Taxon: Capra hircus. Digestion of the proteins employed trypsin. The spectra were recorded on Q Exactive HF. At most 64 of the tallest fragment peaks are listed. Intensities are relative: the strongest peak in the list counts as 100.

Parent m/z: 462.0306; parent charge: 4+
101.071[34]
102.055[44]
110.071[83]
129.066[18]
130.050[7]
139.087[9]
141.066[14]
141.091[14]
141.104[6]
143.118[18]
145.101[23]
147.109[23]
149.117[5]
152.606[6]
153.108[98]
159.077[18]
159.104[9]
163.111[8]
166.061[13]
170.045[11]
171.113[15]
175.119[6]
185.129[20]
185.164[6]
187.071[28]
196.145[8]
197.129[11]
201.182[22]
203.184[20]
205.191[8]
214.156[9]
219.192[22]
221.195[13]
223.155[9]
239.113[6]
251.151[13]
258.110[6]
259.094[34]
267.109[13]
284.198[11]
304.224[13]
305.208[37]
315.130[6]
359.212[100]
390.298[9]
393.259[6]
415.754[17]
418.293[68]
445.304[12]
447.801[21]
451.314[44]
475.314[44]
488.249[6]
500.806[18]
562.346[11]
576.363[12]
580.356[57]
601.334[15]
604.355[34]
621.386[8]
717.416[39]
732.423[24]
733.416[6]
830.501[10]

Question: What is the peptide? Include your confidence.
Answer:
- [+304.2054]-LGEQIAVIHEK[+304.2054] (confidence 0.99)

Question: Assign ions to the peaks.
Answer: y3++ = 359.212 | imm H = 110.071 | b1 = 418.293 | y2 = 580.356 | imm E = 102.055 | b2 = 475.314 | y1 = 451.314 | y3 = 717.416 | imm Q = 101.071 | b3 = 604.355 | internal-GE = 187.071 | b4 = 732.423 | internal-IA = 185.129 | internal-AV-CO = 143.118 | y6++ = 500.806 | internal-GE-CO = 159.077 | y4++ = 415.754 | internal-AV = 171.113 | internal-IH = 251.151 | internal-HE = 267.109 | a3 = 576.363 | y2-H2O = 562.346 | internal-IAV = 284.198 | y4 = 830.501 | a1 = 390.298 | internal-IH-CO = 223.155 | y8++ = 621.386 | internal-HE-CO = 239.113 | internal-GEQ = 315.130

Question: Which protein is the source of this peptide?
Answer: Utrophin (UTRN, A0A452DQU9), residues 1911 to 1921 (shared; other genes: 9).

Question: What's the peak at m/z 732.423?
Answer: m/z 732.423 corresponds to b4, i.e. the first 4 residues (LGEQ), charge 1+.

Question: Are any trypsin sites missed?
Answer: No missed cleavages.